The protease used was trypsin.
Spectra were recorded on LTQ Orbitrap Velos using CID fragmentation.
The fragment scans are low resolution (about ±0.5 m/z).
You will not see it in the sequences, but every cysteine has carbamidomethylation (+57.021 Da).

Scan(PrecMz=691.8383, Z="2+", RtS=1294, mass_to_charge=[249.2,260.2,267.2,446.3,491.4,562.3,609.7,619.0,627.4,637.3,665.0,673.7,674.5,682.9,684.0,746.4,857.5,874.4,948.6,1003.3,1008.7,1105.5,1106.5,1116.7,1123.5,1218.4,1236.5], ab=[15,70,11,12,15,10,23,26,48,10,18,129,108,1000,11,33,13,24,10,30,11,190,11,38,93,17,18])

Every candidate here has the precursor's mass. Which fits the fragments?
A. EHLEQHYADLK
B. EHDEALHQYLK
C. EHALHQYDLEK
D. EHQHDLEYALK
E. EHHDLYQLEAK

Candidate A. In terms of matched b and y ions, the counts are 15 for A, 8 for B, 5 for C, 8 for D and 5 for E.

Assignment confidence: high
Matched peaks: 682.9 -> precursor-H2O^2 | 1105.5 -> b(9)-H2O | 1123.5 -> b(9) | 260.2 -> y(2) | 627.4 -> y(10)^2 | 1116.7 -> y(9) | 1003.3 -> y(8) | 874.4 -> y(7) | 446.3 -> y(4)